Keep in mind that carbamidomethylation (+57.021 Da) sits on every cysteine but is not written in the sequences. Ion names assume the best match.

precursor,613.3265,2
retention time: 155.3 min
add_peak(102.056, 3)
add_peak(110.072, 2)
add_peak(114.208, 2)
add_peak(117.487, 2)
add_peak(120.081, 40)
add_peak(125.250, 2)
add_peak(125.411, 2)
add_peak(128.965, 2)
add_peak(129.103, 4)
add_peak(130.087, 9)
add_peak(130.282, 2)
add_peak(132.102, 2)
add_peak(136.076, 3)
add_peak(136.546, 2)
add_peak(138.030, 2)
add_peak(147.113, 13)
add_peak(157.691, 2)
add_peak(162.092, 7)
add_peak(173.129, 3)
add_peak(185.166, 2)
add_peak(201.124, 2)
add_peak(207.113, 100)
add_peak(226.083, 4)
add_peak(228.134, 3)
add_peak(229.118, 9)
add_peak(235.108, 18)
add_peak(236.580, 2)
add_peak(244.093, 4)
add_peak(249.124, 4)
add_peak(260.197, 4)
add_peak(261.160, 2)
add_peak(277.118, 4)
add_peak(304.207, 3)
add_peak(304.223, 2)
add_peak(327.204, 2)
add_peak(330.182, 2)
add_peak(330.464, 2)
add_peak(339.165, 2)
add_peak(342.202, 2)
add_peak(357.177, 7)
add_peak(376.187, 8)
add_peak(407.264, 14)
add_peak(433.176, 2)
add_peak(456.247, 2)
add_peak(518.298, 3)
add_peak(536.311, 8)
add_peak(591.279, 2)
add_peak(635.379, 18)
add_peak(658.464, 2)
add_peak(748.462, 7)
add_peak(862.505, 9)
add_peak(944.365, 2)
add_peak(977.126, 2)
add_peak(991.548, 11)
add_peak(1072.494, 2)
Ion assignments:
- E immonium, 102.056
- F immonium, 120.081
- y1-H2O, 129.103
- y1-NH3, 130.087
- y1, 147.113
- internal-VE-CO, 201.124
- a2, 207.113
- internal-EN-H2O, 226.083
- internal-NI, 228.134
- internal-VE, 229.118
- b2, 235.108
- internal-EN, 244.093
- internal-FE-CO, 249.124
- y2, 260.197
- internal-FL, 261.160
- internal-FE, 277.118
- internal-NIV, 327.204
- internal-ENI-H2O, 339.165
- internal-IVE, 342.202
- internal-ENI, 357.177
- internal-VEF, 376.187
- y3, 407.264
- internal-ENIV, 456.247
- y4-H2O, 518.298
- y4, 536.311
- b5, 591.279
- y5, 635.379
- y6, 748.462
- y7, 862.505
- y8, 991.548
Candidate: SFENIVEFLK, 99%
Monoisotopic mass: 1224.6390 Da
Matched intensity: 85%
Bond coverage: 8 of 9
Neutral mass: 1224.638 Da
Termini: one end was not made by the enzyme

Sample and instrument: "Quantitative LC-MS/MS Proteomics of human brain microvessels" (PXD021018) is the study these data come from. Sample source (organism): Homo sapiens. Sample conditions: material: brain microvessels; extract: tryptic peptides (FASP). Peptides were generated by digestion with trypsin. MS2 spectra: HCD, acquired on Q Exactive HF.